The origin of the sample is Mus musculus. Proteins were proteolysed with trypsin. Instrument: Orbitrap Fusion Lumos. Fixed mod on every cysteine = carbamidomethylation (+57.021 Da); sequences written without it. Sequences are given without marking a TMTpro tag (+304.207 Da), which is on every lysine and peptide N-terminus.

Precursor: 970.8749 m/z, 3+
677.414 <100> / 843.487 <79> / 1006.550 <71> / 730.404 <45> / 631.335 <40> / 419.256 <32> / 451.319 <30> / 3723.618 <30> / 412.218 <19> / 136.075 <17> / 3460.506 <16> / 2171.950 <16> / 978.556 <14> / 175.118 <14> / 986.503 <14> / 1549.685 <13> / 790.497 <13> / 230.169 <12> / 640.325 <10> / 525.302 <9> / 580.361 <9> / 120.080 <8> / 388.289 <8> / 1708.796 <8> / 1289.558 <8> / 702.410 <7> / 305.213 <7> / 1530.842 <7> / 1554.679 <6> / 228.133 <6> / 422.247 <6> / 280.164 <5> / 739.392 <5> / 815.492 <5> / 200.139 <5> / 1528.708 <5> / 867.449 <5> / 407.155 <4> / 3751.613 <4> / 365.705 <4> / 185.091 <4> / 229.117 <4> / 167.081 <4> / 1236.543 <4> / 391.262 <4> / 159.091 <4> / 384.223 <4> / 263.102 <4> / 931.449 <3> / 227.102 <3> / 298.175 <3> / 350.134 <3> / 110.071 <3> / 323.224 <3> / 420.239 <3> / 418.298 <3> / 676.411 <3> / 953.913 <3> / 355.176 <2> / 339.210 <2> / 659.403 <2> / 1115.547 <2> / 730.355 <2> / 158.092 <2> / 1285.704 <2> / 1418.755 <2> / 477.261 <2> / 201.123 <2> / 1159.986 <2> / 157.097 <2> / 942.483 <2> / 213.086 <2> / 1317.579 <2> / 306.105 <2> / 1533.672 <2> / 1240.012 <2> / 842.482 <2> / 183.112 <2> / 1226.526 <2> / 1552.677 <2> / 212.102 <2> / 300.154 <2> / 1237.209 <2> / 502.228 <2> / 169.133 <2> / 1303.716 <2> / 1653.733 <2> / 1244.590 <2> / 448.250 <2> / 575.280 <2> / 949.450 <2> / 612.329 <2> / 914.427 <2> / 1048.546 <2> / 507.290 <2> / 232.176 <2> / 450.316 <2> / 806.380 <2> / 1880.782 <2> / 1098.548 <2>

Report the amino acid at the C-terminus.
Lysine, i.e. K.

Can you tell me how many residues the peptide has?
Length: 21 residues.

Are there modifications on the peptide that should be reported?
No, none.

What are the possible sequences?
{"NPDVLYPSLNIGSFDLAIPEK": 0.99}

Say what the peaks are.
y1 = 451.319, y2 = 580.361, y3 = 677.414, y3^2+ = 339.210, y4 = 790.497, b1 = 419.256, b3 = 631.335, b4 = 730.404, b5 = 843.487, b6 = 1006.550, b9 = 1303.716, b11 = 1530.842, y3-H2O = 659.403, b9-H2O = 1285.704, a1 = 391.262, a4 = 702.410, a5 = 815.492, a6 = 978.556, int(PS-CO) = 157.097, int(PS-H2O) = 167.081, int(SL-H2O) = 183.112, int(PS) = 185.091, int(LN-CO) = 200.139, int(SL) = 201.123, int(PD) = 213.086, int(PE) = 227.102, int(LN) = 228.133, int(DL) = 229.117, int(FD) = 263.102, int(PSL-H2O) = 280.164, int(PSL) = 298.175, int(DLA) = 300.154, int(SFD) = 350.134, int(GSFD) = 407.155, int(PSLN) = 412.218, int(PSLNI) = 525.302, imm F = 120.080, imm Y = 136.075, intact tag = 305.213

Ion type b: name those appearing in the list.
b1, b3, b4, b5, b6, b9 and b11.

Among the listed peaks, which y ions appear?
y1, y2, y3 and y4.

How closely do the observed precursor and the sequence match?
The calculated value is m/z 970.8751, and the resulting error is -0.2 ppm.